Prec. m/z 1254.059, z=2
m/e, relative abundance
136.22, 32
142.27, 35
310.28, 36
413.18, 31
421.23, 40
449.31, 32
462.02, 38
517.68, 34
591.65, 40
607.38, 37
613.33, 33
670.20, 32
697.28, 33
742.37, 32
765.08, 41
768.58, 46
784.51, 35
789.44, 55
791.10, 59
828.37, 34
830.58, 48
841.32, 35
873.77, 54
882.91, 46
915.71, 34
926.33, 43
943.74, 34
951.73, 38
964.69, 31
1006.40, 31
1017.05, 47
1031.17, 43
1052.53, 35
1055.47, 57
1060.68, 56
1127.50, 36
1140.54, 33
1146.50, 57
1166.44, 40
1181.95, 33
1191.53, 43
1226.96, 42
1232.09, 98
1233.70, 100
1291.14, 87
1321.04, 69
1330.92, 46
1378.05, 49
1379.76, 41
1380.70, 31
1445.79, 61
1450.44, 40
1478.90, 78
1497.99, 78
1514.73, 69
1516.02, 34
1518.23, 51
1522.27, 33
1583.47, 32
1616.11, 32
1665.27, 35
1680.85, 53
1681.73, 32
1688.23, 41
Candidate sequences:
- SFTYNTIGEDSDVFFSLYDMR | fairly high
Mods: none; Theoretical neutral mass: 2506.0999 Da; Share of listed intensity explained: 11%; Bonds covered: 6 of 20; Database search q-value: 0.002; Protein's organism: Mus musculus; Residues the ladder does not order: S1-N5, T6-I7, G8-D10, S11-F15, L17-Y18, D19-R21
Annotation: 421.23 (y3+), 697.28 (y5+), 784.51 (y6+), 1379.76 (y11+), 1680.85 (y14+), 613.33 (b5+), 136.22 (imm. Y), 1380.70 (y11+ isotope), 1681.73 (y14+ isotope)

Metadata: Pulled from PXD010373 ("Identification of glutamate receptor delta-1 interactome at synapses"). Species of origin: Mus musculus. Recorded for this sample: strain: Swiss; material: brain synaptic membrane fraction; time: postnatal day 15; extract: immunoprecipitation, on-bead tryptic digest. Proteolysis was carried out with trypsin. The measurements used Orbitrap Fusion Lumos as the mass spectrometer and HCD for fragmentation. Fragment masses are of low resolution, good to about 0.5 m/z.